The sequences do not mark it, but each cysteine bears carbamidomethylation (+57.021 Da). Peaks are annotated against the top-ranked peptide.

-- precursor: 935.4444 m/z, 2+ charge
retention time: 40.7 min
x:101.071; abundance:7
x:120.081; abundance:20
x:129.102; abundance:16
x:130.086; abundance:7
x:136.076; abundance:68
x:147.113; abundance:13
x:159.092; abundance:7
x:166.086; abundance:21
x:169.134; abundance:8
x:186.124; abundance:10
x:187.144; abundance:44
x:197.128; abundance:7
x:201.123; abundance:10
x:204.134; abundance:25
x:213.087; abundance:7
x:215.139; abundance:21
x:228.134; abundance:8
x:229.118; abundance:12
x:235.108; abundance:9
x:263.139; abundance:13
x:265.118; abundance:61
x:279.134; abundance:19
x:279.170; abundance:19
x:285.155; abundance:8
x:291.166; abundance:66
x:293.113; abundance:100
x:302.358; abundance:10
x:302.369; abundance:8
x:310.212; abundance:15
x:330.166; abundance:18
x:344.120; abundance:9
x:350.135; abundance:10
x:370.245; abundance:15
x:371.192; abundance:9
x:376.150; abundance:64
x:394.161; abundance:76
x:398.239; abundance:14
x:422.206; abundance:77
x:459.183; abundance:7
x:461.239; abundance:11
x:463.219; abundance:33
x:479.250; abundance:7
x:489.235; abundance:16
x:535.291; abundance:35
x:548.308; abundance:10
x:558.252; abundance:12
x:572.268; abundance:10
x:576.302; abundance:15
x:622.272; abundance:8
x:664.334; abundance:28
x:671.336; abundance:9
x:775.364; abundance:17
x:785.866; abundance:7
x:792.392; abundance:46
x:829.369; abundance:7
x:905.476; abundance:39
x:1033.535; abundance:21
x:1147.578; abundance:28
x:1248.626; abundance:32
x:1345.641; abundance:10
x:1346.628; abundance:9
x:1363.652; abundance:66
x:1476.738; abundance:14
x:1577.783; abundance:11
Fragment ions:
m/z 101.071: imm Q
m/z 129.102: y1-H2O
m/z 130.086: y1-NH3
m/z 136.076: imm Y
m/z 147.113: y1
m/z 186.124: y2-H2O
m/z 187.144: internal-TI-CO
m/z 197.128: internal-TI-H2O
m/z 201.123: internal-ID-CO
m/z 204.134: y2
m/z 215.139: internal-TI
m/z 229.118: internal-ID
m/z 265.118: a2
m/z 291.166: y3
m/z 293.113: b2
m/z 330.166: internal-TID
m/z 371.192: internal-IQE
m/z 376.150: b3-H2O
m/z 394.161: b3
m/z 422.206: y4
m/z 459.183: internal-DTNQ
m/z 489.235: b4-H2O
m/z 535.291: y5
m/z 622.272: b5
m/z 664.334: y6
m/z 775.364: y7-NH3
m/z 792.392: y7
m/z 905.476: y8
m/z 1033.535: y9
m/z 1147.578: y10
m/z 1248.626: y11
m/z 1345.641: y12-H2O
m/z 1346.628: y12-NH3
m/z 1363.652: y12
m/z 1476.738: y13
m/z 1577.783: y14
Hits:
1) YETIDTNQIQEIMSGK - 90%
PTMs: none
Matched intensity: 76%
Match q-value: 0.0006
Source protein: ATP-dependent zinc metalloprotease FtsH (ftsH, A0AAN5T7W4)
Residues: 584-599
Measured neutral mass: 1868.874 Da
Order taken from the database: Y1-E2

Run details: The analysed material came from Legionella pneumophila. Proteolysis was carried out with trypsin. These are HCD spectra acquired on Q Exactive.